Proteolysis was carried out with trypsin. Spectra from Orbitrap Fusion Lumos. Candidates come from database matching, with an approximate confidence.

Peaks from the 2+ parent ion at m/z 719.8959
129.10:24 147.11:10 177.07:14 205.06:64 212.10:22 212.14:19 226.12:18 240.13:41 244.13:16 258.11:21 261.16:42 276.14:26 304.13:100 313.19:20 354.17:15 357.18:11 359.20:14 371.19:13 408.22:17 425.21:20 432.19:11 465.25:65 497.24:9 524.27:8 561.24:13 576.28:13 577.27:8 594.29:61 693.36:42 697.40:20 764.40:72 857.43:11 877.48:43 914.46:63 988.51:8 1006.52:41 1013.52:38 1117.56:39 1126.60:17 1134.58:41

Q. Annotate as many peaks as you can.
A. b(3) (313.19) | y(3) (359.20) | y(6) (697.40) | y(7) (857.43) | y(8) (914.46) | y(9) (1013.52) | y(10) (1126.60)

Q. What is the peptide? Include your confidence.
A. LAQLVGC[+57.0215]PLQPSR (prob. 0.99)
Looks chimeric with: M[+15.9949]GVQEIAVEGFNK (2+), giving y(1) (147.11) | b(2) (205.06) | y(2) (261.16) | b(3) (304.13) | y(3) (408.22) | b(4) (432.19) | y(4) (465.25) | b(5) (561.24) | y(5) (594.29) | y(6) (693.36) | y(7) (764.40) | y(8) (877.48) | y(9) (1006.52) | y(10) (1134.58)